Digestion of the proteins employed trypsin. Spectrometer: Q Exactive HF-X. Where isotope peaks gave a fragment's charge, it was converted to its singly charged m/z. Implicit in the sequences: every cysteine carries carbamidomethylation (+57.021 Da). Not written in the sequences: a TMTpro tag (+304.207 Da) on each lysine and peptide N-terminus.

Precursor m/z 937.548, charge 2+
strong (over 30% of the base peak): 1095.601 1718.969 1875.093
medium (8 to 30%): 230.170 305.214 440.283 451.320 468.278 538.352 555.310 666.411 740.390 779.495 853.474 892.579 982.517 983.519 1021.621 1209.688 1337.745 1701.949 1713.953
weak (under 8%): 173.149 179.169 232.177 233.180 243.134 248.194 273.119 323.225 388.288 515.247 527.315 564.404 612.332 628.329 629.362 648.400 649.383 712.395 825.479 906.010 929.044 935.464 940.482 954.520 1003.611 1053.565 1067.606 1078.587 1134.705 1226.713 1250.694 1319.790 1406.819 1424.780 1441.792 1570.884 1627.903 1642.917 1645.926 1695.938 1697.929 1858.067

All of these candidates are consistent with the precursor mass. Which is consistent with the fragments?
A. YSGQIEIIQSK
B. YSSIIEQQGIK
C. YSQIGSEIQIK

Final answer: A, YSGQIEIIQSK. For the b and y ions, the match counts are 16 for A, 6 for B and 8 for C.

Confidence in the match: 99%
Assignments: b7 1095.60, y2 538.35, b4 740.39, y3 666.41, b1 468.28, y4 779.50, y1 451.32, b5 853.47, b6 982.52, intact tag 305.21, y6 1021.62, y5 892.58, b2 555.31, a1 440.28, y10 1406.82, y3-NH3 649.38, y7 1134.71, b3 612.33, a4 712.40, a5 825.48, a7 1067.61, y9 1319.79, a6 954.52, y3-H2O 648.40, y6-H2O 1003.61, a2 527.32, internal IE 243.13, internal SGQ 273.12